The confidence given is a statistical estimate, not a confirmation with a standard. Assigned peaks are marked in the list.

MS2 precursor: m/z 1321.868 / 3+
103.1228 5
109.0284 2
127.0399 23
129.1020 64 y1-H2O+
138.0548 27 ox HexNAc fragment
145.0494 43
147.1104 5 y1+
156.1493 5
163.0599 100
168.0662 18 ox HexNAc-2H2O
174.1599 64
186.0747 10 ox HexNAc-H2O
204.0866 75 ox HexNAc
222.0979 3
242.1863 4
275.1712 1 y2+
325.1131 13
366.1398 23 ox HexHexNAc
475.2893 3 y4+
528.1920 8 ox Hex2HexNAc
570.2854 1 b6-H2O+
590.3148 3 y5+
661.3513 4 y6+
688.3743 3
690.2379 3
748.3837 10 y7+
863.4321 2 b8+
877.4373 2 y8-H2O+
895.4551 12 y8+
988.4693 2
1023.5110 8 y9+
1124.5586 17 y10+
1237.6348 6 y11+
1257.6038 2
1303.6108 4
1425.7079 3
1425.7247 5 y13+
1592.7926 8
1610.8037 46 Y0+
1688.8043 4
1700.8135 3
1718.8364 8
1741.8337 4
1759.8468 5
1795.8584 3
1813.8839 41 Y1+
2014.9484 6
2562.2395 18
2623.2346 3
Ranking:
- N(HexNAc2Hex12)ATSLTQFSADSLQK via the M+2 peak | 90%
Modifications: an N-glycan of composition HexNAc2Hex12 on N1
Molecular formula: C156H257N21O96
Explained intensity: 53%
Bond coverage: 11 of 14
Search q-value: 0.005
Neutral mass: 3962.582 Da (M+2 peak)
Residues the ladder does not order: N1-A2, T3-S4, S12-L13

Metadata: enzyme=trypsin.